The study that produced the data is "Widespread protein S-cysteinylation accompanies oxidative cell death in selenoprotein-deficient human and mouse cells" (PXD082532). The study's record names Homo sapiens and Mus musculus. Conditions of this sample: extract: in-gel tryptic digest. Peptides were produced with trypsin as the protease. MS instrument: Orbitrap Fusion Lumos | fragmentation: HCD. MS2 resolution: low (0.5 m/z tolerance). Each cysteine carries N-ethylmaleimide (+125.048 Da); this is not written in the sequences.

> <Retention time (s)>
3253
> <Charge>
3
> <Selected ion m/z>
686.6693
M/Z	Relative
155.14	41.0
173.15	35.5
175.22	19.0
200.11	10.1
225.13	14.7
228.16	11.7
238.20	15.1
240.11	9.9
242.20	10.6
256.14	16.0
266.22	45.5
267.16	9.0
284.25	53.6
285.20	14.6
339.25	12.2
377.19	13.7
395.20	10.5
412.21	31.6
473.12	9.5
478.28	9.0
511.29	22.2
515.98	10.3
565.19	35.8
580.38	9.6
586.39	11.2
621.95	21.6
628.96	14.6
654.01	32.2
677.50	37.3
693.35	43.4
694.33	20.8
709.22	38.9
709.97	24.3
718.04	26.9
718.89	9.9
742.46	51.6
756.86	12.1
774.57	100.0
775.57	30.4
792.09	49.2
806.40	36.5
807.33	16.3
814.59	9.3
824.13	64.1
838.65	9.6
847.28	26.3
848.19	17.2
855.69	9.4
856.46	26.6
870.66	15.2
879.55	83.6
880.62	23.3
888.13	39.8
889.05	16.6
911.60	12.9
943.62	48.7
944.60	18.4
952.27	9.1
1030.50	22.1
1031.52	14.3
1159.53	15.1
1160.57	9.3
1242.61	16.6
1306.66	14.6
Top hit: (+42.01)-LQQVLQM(+15.99)ESHIQSTSDR
Est. probability: 0.50
Close rivals: other 0.50
Interpreted peaks:
  175.22 y1
  256.14 a2
  284.25 b2
  377.19 y3
  395.20 b3-NH3
  412.21 b3
  478.28 y4
  511.29 b4
  515.98 y9^2
  565.19 y5
  580.38 y10^2
  654.01 y11^2
  693.35 y6
  694.33 y6 M+1
  718.04 y12^2
  774.57 y13^2
  806.40 y7
  807.33 y7 M+1
  824.13 y14^2
  888.13 y15^2
  952.27 y16^2
  1030.50 y9
  1031.52 y9 M+1
  1159.53 y10
  1160.57 y10 M+1
  1306.66 y11